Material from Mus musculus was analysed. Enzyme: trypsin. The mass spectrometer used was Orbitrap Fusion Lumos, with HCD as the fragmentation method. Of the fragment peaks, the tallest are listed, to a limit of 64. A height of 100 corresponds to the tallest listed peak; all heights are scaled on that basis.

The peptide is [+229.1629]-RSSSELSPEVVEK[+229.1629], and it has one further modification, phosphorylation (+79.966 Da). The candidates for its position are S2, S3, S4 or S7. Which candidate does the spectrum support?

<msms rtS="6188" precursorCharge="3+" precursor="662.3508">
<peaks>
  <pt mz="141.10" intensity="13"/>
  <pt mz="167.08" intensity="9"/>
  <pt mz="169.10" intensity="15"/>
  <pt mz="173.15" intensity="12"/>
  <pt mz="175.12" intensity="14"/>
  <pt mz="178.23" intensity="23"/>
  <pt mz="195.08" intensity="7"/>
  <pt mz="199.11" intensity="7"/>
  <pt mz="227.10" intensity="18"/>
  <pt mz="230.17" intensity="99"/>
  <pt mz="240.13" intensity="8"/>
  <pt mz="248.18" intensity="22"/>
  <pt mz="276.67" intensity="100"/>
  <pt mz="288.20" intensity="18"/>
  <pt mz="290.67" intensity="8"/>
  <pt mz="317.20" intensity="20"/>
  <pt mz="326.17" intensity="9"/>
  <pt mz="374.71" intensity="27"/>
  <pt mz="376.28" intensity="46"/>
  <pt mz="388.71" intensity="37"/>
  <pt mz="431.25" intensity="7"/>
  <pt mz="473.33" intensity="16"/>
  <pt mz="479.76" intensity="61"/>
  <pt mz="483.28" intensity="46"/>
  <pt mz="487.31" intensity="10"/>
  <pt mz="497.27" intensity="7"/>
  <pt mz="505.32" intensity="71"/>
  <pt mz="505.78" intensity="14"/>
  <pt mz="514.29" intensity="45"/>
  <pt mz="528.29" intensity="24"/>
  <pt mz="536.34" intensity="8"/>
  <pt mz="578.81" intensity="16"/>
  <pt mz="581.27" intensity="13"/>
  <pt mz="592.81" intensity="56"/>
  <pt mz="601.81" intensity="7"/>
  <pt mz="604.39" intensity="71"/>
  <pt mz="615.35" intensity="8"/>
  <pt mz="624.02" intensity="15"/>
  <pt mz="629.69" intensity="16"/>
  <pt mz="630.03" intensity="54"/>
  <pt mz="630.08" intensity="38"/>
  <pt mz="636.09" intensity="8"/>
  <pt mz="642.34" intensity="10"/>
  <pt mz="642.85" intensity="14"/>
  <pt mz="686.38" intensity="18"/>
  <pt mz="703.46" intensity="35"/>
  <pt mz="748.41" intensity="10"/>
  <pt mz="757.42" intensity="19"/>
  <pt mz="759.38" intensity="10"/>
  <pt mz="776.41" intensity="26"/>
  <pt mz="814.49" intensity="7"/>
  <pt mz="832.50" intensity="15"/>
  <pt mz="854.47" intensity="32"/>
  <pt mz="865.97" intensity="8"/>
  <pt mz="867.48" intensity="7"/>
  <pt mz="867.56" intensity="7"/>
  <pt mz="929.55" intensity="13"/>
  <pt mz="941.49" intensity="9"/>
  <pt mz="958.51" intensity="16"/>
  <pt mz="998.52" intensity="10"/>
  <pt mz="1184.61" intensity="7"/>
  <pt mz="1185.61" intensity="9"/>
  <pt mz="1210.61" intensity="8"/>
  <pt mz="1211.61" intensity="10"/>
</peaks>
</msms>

S7 is the site: [+229.1629]-RSSSELS[+79.9663]PEVVEK[+229.1629]. The assignment to S7 agrees with b5++ at 388.71 and b5 at 776.41, while the assignment to S4 does not. Agreement with b5++ at 388.71 and b5 at 776.41 is found for S7 but not for S3. Modification at S7 explains b5++ at 388.71 and b5 at 776.41; modification at S2 does not.

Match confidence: 99%
Matched peaks: y1 at 376.28 | y2 at 505.32 | y3 at 604.39 | y4 at 703.46 | y5 at 832.50 | y6 at 929.55 | b5 at 776.41 | b5++ at 388.71 | y2-H2O at 487.31 | y5-H2O at 814.49 | b5-NH3 at 759.38 | b7-H3PO4 at 958.51 | b7-H3PO4++ at 479.76 | b8-H3PO4++ at 528.29 | b9-H3PO4 at 1184.61 | b9-H3PO4++ at 592.81 | b10-H3PO4++ at 642.34 | a5 at 748.41 | precursor-H3PO4+++ at 629.69 | internal PEV at 326.17 | tag ion at 230.17 | b10-H3PO4++ isotope at 642.85 | b9-H3PO4 isotope at 1185.61